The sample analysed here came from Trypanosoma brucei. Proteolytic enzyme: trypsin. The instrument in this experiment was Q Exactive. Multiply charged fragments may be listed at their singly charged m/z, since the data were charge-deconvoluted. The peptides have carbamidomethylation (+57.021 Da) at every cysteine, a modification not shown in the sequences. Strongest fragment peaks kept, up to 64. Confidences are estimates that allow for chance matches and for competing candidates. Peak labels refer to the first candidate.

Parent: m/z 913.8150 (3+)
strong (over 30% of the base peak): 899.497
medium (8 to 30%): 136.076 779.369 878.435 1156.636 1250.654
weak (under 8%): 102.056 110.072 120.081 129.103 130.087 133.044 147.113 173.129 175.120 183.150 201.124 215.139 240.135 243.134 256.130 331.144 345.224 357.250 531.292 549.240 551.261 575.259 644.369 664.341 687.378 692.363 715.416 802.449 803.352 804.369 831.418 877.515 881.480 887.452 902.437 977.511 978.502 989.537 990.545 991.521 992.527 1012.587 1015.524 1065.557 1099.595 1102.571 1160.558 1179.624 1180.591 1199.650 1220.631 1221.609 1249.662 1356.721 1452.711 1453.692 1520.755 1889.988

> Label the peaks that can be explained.
175.120 = y1, 345.224 = y3, 531.292 = y5, 644.369 = y6, 715.416 = y7, 802.449 = y8, 899.497 = y9, 1012.587 = y10, 1099.595 = y11, 1156.636 = y12, 877.515 = b8, 992.527 = b9, 1220.631 = b11, 692.363 = b12^2+, 881.480 = y9-H2O, 1452.711 = b13-H2O, 1453.692 = b13-NH3, 173.129 = internal SL-CO, 201.124 = internal SL, 215.139 = internal TL, 243.134 = internal LE, 256.130 = internal PSA, 102.056 = imm(E), 110.072 = imm(H), 136.076 = imm(Y)

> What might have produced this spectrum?
GTLEILHIDNNYSLGSLPSAIGELGR [0.99]

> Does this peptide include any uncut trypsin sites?
No, none.